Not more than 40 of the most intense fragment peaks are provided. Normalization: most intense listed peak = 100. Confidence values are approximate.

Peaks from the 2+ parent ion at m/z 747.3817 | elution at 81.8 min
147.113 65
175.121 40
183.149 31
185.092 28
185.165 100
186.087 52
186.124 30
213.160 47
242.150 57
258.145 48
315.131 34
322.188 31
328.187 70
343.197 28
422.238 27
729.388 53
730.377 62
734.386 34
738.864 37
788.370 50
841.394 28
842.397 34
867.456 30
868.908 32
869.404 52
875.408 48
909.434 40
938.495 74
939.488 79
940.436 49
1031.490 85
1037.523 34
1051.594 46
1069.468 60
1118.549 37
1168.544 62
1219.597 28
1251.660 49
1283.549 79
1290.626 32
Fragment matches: 147.113 y1, 867.456 y8, 938.495 y9, 186.087 b2, 315.131 b3, 1118.549 b11, 1219.597 b12, 258.145 y2-17, 738.864 precursor-17^2, 242.150 internal-AAV
Peptide candidates:
* ANEQLAAVVAETQK and a sodium ion in place of a proton (+21.982 Da), position not fixed by the fragments, probable
Protein match: Arginase-1 (Arg1, P07824) | Position in protein: 76-89 | Precursor neutral mass: 1492.749 Da

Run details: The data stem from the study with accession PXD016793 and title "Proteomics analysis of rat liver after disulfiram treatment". The sample was prepared from Rattus norvegicus. Conditions of this sample: strain: Sprague-Dawley; material: liver; treatment: none (standard diet alone); dose: 0 mg/kg body weight; medium: standard diet; time: 12 weeks. Cleaved with trypsin. Measured on Q Exactive (HCD).